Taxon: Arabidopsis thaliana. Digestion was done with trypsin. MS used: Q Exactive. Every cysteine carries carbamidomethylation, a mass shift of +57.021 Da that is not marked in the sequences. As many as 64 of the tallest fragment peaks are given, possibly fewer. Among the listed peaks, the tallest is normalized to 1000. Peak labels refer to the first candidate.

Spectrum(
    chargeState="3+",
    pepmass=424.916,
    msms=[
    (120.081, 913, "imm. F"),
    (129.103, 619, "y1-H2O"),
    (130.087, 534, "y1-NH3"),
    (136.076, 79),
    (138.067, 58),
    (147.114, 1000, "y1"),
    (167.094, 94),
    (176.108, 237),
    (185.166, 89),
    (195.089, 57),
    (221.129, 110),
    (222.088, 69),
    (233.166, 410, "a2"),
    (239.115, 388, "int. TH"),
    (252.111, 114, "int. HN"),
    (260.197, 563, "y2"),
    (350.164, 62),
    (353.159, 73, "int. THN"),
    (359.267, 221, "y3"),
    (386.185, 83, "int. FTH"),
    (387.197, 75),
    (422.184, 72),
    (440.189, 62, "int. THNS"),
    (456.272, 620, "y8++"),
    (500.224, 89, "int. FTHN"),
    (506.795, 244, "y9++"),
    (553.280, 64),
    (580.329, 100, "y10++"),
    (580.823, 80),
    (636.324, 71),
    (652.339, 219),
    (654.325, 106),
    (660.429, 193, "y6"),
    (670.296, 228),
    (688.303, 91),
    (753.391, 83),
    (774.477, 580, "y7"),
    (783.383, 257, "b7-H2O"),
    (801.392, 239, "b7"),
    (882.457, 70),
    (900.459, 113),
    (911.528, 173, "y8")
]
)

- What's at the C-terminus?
  Lysine (K).

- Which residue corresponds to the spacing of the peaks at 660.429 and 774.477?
  Taking the difference yields 114.048, in agreement with asparagine (N), residue mass 114.043.

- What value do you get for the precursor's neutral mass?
  1271.726 Da, calculated as (m/z − 1.00728) × 3.

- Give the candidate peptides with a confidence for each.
  IFTHNSTIVIK
Confidence in the match: high
Runners-up: none

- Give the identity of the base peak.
  The peak at m/z 147.114 is the ion y1, which here means the last residue (K), charge 1+.